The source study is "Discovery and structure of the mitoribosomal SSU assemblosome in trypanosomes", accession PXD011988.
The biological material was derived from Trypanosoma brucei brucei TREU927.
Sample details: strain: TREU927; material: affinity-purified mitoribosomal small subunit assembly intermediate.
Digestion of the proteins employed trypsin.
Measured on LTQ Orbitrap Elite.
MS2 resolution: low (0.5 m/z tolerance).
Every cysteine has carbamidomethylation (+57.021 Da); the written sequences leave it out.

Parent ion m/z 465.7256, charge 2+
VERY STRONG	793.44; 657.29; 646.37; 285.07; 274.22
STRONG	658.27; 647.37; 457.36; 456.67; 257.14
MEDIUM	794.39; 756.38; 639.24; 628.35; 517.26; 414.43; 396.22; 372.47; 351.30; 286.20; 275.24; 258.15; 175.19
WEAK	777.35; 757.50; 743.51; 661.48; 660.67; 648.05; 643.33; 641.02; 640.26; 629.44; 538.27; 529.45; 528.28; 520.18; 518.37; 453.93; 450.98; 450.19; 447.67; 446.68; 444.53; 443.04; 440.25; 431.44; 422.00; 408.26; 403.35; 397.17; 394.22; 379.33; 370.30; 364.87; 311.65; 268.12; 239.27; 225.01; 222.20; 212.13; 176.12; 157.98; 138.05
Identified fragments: y1 +R at 175.19, y2 +V at 274.22, y3 +E at 403.35, y4 +N at 517.26, y5 +E at 646.37, y6 +F at 793.44, b2 +HF at 285.07, b4 +EN at 528.28, b5 +E at 657.29, b6 +V at 756.38, y5-18 at 628.35, b3-18 at 396.22, b5-18 at 639.24, a2 at 257.14, parent-18^2+ at 456.67, b3-18 M+1 at 397.17, y4 M+1 at 518.37, y5 M+1 at 647.37, b5 M+1 at 658.27, b6 M+1 at 757.50, y6 M+1 at 794.39
First choice: HFENEVR
Match probability: 99%
Modifications: none
Elemental formula: C40H59N13O13
Calculated mass: 929.4355 Da
Share of listed intensity explained: 79%
Backbone bonds with an ion: 6 of 6
Order not shown by the fragments: none